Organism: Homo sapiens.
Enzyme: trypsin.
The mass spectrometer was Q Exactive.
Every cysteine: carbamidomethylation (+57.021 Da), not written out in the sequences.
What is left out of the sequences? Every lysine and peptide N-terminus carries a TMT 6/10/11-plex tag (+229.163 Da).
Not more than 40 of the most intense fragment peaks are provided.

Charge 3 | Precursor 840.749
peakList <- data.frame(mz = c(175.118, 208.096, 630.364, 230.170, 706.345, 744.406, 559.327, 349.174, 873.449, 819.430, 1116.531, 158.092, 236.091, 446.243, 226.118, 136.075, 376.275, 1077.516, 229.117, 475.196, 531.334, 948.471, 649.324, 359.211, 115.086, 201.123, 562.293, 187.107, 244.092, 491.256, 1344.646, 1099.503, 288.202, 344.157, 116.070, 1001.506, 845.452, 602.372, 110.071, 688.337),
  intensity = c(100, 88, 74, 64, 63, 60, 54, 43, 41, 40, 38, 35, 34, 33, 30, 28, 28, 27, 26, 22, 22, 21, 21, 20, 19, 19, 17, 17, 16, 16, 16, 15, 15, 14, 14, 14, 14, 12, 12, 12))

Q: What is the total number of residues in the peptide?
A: A total of 22 residues.

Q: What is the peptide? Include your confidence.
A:
1) ESLANEQDLDVEELGSAGTSAR (99%)

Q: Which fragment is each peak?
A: 158.092 y1-NH3, 175.118 y1, 201.123 SL internal, 229.117 DL internal, 230.170 intact tag, 244.092 NE internal, 359.211 b1, 446.243 b2, 491.256 y5, 531.334 a3, 559.327 b3, 562.293 y6, 602.372 a4, 630.364 b4, 649.324 y7, 688.337 y8-H2O, 706.345 y8, 744.406 b5, 819.430 y9, 845.452 a6, 873.449 b6, 948.471 y10, 1001.506 b7, 1077.516 y11, 1099.503 b8-NH3, 1116.531 b8, 1344.646 b10

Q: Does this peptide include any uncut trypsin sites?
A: It has none.

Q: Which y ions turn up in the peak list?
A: y1, y5, y6, y7, y8, y9, y10 and y11.